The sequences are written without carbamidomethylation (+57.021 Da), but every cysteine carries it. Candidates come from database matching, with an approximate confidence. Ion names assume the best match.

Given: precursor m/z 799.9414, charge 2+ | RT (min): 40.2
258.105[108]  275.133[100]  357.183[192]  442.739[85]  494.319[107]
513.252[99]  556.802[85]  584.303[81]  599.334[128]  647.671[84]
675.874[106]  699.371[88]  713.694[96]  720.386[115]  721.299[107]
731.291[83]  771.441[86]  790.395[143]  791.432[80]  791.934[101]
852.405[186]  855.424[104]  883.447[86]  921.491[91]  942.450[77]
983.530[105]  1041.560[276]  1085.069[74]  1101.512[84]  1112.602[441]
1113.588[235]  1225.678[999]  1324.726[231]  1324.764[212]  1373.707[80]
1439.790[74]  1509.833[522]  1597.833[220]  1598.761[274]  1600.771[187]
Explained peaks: 275.133 is y3 +NAA | 1041.560 is b9 | 1112.602 is b10 +A | 556.802 is b10^2 | 1225.678 is b11 +L | 1324.764 is b12 +V | 1509.833 is b14 +NA | 258.105 is y3-NH3 | 357.183 is y4-NH3 | 791.432 is precursor-NH3^2 | 791.934 is precursor-NH3^2+i
Proposed peptide: LLAETERLDALVNAA
How sure: 70%
Neutral mass: 1597.868 Da

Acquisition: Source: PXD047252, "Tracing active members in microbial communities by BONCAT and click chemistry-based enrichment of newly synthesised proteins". Organisms in this study: Saccharomyces cerevisiae and Escherichia coli str. K-12 substr. W3110. The study develops a workflow to enrich newly synthesised proteins labelled by BONCAT (azidohomoalanine) using click chemistry and streptavidin affinity capture for metaproteomics. It was tested on a mixture of AHA-labelled E. coli shifted from glucose to lactose and unlabelled yeast. It was then applied to a laboratory biogas reactor community shifted from glucose to ethanol. Sample details: extract: newly synthesised protein eluate (amino acid-blocked streptavidin beads). The protease here was trypsin. What were the spectra measured on? Bruker Daltonics timsTOF series.